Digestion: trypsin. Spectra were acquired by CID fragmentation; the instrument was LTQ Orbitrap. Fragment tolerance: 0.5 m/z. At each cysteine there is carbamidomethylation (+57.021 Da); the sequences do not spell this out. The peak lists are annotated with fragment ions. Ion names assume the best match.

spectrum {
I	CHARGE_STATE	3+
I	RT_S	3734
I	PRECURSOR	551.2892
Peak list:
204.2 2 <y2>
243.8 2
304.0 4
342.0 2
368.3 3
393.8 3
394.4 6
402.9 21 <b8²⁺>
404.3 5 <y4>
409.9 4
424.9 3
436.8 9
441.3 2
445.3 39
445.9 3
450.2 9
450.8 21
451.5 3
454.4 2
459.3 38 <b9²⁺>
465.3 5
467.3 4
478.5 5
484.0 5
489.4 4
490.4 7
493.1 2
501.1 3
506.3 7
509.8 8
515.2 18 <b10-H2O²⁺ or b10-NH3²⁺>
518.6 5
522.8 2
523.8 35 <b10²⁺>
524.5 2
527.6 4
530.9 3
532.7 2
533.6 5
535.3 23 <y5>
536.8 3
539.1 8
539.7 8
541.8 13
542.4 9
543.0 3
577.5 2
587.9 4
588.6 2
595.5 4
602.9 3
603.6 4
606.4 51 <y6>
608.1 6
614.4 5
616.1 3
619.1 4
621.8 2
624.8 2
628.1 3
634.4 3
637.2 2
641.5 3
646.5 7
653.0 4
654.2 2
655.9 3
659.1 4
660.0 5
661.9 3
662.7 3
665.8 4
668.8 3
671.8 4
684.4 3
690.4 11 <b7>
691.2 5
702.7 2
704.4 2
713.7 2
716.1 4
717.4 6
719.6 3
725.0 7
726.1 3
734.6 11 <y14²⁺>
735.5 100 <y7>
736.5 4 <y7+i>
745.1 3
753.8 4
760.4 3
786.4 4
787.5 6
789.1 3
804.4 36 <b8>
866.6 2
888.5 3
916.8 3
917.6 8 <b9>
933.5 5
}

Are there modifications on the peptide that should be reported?
No, none.

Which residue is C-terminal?
Lysine (K).

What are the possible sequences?
AIGHVPDNIEAMSLGK
P(correct): 99%
Alternatives: -

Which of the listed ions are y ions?
y2, y4, y5, y6, y7 and y14.

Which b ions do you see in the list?
b7, b8, b9 and b10.

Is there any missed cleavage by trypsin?
It has none.

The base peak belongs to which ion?
The signal at m/z 735.5 corresponds to y7, namely the last 7 residues (EAMSLGK), charge 1+.